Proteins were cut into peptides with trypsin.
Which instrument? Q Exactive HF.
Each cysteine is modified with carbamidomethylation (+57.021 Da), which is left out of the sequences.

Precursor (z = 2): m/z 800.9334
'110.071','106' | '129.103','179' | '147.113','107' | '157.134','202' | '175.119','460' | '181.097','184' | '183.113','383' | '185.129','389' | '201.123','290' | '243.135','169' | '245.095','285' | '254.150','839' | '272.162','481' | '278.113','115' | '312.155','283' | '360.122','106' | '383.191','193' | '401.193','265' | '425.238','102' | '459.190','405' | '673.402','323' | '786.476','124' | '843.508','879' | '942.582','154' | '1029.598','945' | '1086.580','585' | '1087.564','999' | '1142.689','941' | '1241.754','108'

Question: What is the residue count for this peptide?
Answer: Residues: 16.

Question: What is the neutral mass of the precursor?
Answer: 1599.852 Da, which is the difference m/z − 1.00728 multiplied by 2.

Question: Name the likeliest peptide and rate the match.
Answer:
1. M(+15.99)PDVLSVGLGGGTIIR [90%]

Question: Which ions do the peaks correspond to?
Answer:
175.12	y_1
181.10	b_2-CH4SO
183.11	int LS-H2O
201.12	int LS
245.10	b_2
254.15	int GTI-H2O
272.16	int GTI
312.16	int PDV
360.12	b_3
425.24	int PDVL
459.19	b_4
673.40	y_7
786.48	y_8
843.51	y_9
942.58	y_10
1029.60	y_11
1142.69	y_12
1241.75	y_13

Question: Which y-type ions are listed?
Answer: y1, y7, y8, y9, y10, y11, y12 and y13.

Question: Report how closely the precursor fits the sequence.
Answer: Calculated m/z: 800.9400; error: -8.2 ppm.

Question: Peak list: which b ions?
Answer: b2, b3 and b4.

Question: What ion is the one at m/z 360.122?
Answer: m/z 360.122: b_3, the first 3 residues (MPD), charge 1+.